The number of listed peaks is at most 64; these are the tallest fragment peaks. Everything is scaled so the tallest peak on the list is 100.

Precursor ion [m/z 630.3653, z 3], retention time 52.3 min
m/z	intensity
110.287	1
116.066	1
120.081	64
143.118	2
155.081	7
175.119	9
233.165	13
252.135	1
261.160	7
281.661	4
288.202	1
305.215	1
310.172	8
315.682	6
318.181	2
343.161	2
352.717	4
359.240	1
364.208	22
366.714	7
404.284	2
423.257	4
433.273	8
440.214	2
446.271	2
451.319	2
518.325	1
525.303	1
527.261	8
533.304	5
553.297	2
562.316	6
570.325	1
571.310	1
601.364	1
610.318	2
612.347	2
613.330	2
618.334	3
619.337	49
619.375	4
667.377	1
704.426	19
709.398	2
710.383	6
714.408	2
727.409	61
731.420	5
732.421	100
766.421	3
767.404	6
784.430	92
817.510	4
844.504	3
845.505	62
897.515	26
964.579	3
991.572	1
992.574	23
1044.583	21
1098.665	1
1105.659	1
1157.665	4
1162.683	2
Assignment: (+304.21)-QEGIIFIGPPSSAIR
Confidence in the match: confident
Calculated mass: 1888.0743 Da
Precursor error: -0.1 ppm
Bond coverage: 14 of 14
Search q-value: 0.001
From protein: Methylcrotonoyl-CoA carboxylase subunit alpha, mitochondrial (Mccc1, Q99MR8)
Organism: Mus musculus
Order not shown by the fragments: none
Annotation: Imm-F (120.08), internal GP (155.08), y1 (175.12), internal IF-CO (233.17), internal GPP (252.14), internal IF (261.16), y2 (288.20), tag ion (305.22), y6^2 (315.68), internal FIG (318.18), internal PSSA (343.16), y3 (359.24), y7^2 (364.21), b1 (433.27), internal PPSSA (440.21), y4 (446.27), y5 (533.30), internal PPSSAI (553.30), b2 (562.32), y6-H2O (612.35), y6-NH3 (613.33), b3 (619.34), a4 (704.43), y7-H2O (709.40), y7-NH3 (710.38), b4-H2O (714.41), y7 (727.41), b4 (732.42), y8-H2O (766.42), y8-NH3 (767.40), y8 (784.43), a5 (817.51), b5 (845.51), y9 (897.52), a6 (964.58), b6 (992.57), y10 (1044.58), b7 (1105.66), y11 (1157.67), b8 (1162.68)

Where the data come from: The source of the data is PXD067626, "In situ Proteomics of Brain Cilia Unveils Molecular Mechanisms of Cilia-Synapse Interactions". Species: Mus musculus. The protease used was trypsin. MS/MS fragmentation: HCD.